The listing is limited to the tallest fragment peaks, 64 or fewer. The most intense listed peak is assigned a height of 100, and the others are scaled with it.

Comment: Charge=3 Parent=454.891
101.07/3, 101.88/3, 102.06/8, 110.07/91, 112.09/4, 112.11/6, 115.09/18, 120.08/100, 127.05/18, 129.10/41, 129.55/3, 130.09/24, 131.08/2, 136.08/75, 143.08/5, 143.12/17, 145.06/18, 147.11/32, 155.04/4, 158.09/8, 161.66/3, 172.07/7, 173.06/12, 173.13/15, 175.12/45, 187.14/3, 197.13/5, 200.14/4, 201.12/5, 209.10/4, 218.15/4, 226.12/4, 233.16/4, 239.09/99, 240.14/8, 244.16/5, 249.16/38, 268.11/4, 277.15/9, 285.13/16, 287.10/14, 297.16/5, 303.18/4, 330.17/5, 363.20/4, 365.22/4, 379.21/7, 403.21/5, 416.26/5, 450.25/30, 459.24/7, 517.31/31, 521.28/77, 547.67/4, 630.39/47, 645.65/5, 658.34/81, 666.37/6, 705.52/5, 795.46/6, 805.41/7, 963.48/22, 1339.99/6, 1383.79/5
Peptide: DGNLGTFHAAGFR [0.99]
Mods: none | Formula: C60H87N19O18 | Theoretical neutral mass: 1361.6476 Da | Bonds covered: 9 of 12 | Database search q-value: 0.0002 | From protein: Acyltransferase (TPE_1689, S6A478) | Residues: 163-175 | Order not fixed by the main ion series: D1-G2, G5-T6, G11-F12
Labelled peaks: 175.12 y(1), 379.21 y(3), 450.25 y(4), 521.28 y(5), 658.34 y(6), 805.41 y(7), 403.21 y(7)(2+), 963.48 y(9), 173.06 b(2), 287.10 b(3), 158.09 y(1)-NH3, 155.04 b(2)-H2O, 145.06 a(2), 115.09 AA-CO internal, 143.08 AA internal, 172.07 GN internal, 209.10 HA internal, 285.13 FH internal, 110.07 Imm-H, 112.09 Imm-R-NH3, 120.08 Imm-F
Likely co-fragmented peptide: IYITIAGR [z=2] - 277.15 b(2), 303.18 y(3), 416.26 y(4), 517.31 y(5), 630.39 y(6)

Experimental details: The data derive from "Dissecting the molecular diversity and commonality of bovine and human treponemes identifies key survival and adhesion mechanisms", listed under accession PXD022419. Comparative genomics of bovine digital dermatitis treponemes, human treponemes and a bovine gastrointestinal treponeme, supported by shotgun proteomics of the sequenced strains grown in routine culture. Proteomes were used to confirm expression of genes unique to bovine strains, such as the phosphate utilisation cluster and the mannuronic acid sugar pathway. The sample: organism: Treponema pedis; material: cell pellet. Digestion: trypsin. The instrument was Q Exactive.